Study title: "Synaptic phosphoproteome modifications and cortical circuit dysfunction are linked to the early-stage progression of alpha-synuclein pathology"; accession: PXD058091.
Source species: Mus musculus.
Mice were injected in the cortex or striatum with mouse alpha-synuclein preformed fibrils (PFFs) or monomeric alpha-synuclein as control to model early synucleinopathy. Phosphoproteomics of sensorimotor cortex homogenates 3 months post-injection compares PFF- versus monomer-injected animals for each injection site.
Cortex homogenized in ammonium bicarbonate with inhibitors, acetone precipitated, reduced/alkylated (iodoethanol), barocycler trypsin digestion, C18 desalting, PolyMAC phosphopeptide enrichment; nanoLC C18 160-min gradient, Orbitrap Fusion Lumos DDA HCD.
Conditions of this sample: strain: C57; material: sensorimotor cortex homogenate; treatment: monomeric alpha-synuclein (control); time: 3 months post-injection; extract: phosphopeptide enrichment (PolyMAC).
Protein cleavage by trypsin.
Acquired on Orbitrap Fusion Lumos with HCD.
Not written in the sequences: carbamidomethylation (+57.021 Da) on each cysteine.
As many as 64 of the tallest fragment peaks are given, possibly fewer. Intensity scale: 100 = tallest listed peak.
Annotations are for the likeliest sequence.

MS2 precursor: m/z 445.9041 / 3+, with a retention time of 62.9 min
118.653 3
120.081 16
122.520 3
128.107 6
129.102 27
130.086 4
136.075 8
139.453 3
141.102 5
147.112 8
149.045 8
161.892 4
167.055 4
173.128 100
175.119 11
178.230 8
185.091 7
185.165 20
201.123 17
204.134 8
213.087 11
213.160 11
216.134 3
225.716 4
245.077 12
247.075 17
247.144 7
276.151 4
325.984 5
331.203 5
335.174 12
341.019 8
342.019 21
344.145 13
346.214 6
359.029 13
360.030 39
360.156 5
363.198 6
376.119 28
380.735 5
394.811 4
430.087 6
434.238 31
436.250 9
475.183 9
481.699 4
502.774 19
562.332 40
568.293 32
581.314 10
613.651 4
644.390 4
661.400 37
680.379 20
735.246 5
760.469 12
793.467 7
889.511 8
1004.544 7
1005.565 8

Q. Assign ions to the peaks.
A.
175.119 y1
363.198 y3
434.238 y4
562.332 y5
661.400 y6
331.203 y6++
760.469 y7
380.735 y7++
889.511 y8
1004.544 y9
502.774 y9++
568.293 y10++
201.123 b2
436.250 y8-H2O++
173.128 a2
245.077 internal DE
247.075 internal MD
344.145 internal DEV
360.156 internal LMD
376.119 internal MDE
475.183 internal MDEV

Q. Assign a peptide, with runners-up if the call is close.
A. SLMDEVVKATSR [99%]
Likely also present: VLVFVMGK/2 at m/z 446.77, with y1 147.112, y2 204.134, b2 213.160, y3 335.174, y5 581.314, y6 680.379, y7 793.467